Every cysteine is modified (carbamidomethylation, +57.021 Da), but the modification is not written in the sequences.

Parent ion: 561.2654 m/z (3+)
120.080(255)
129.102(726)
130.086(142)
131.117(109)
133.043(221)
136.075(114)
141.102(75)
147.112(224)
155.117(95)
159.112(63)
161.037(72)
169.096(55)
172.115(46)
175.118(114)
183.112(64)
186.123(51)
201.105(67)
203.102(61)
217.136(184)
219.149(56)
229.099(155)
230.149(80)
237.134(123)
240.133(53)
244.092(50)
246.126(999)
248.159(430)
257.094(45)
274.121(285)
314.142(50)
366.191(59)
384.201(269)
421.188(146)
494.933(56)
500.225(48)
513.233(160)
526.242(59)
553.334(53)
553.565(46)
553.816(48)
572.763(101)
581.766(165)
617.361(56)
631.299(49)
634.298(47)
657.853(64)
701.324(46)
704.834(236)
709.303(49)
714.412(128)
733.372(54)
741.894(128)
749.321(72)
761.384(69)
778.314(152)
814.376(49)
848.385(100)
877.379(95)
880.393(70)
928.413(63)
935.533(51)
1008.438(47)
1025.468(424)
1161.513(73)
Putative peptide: CLFVHPNCKYDTK - 99%
Modifications: only the fixed ones; Chemical formula: C74H112N20O21S2; Calculated monoisotopic mass: 1680.7752 Da; Bond coverage: 8 of 12; Source protein: Zinc finger CCCH domain-containing protein 14 (Zc3h14, Q8BJ05); Position in protein: 634-646; Protein's organism: Mus musculus; Stretches of unproven order: C1-L2, C8-D11
Labelled peaks:
- y1, 147.11
- y2, 248.16
- y6, 814.38
- y7, 928.41
- y8, 1025.47
- y8^2, 513.23
- y9^2, 581.77
- y10^2, 631.30
- y11^2, 704.83
- b2, 274.12
- b3, 421.19
- y1-H2O, 129.10
- y1-NH3, 130.09
- y2-H2O, 230.15
- y8-NH3, 1008.44
- y9-H2O^2, 572.76
- b11-NH3^2, 709.30
- a1, 133.04
- a2, 246.13
- VH internal, 237.13
- FVH internal, 384.20
- PNCK internal, 500.23
- PNCKYD internal, 778.31
- Imm-F, 120.08
- Imm-Y, 136.08

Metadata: The sample was sourced from Mus musculus. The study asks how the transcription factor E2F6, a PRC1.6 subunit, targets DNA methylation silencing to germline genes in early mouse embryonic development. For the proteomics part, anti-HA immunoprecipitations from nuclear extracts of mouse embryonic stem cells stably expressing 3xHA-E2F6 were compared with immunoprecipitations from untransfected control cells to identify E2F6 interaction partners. Sample details: strain: E14TG2a embryonic stem cells; material: nuclear extract; genotype: 3xHA-E2F6 expressing; treatment: anti-HA immunoprecipitation. What were the spectra measured on? Q Exactive Plus.